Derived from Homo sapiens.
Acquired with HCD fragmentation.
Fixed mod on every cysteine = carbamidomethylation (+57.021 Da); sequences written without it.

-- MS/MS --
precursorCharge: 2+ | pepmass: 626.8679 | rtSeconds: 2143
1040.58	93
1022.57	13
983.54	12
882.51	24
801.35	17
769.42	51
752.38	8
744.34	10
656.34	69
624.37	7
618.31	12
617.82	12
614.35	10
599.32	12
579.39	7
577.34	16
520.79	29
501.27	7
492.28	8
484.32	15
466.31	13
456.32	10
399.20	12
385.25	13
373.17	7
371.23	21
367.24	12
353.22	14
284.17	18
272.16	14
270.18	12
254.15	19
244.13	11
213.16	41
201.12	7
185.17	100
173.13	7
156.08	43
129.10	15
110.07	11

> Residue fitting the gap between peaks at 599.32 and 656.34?
The two peaks differ by 57.02; this matches glycine (G), residue mass 57.02.

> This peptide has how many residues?
It has 12 residues.

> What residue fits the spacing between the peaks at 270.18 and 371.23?
Measured gap 101.05 versus residue mass 101.05: a match to threonine (T).

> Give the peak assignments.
{"y(1)": 156.08, "y(2)": 284.17, "y(3)": 399.20, "y(5)": 599.32, "y(6)": 656.34, "y(7)": 769.42, "y(8)": 882.51, "y(9)(2+)": 492.28, "y(10)": 1040.58, "y(10)(2+)": 520.79, "y(11)(2+)": 577.34, "b(2)": 213.16, "b(3)": 270.18, "b(4)": 371.23, "b(5)": 484.32, "y(10)-H2O": 1022.57, "b(4)-H2O": 353.22, "b(5)-H2O": 466.31, "b(6)-H2O": 579.39, "a(2)": 185.17, "a(5)": 456.32, "internal TV-CO": 173.13, "internal TV": 201.12, "internal DK": 244.13, "internal IGT-H2O": 254.15, "internal IGT": 272.16, "internal GTVD": 373.17, "internal IGTL": 385.25, "imm H": 110.07}

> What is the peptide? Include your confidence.
* VIGTLLGTVDKH | firm

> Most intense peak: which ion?
For m/z 185.17, the assignment is a(2): the first 2 residues (VI), charge 1+, minus CO.

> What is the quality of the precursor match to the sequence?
+2.0 ppm, based on a calculated m/z of 626.8666.

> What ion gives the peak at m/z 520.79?
What appears at m/z 520.79 is y(10)(2+), namely the last 10 residues (GTLLGTVDKH), charge 2+.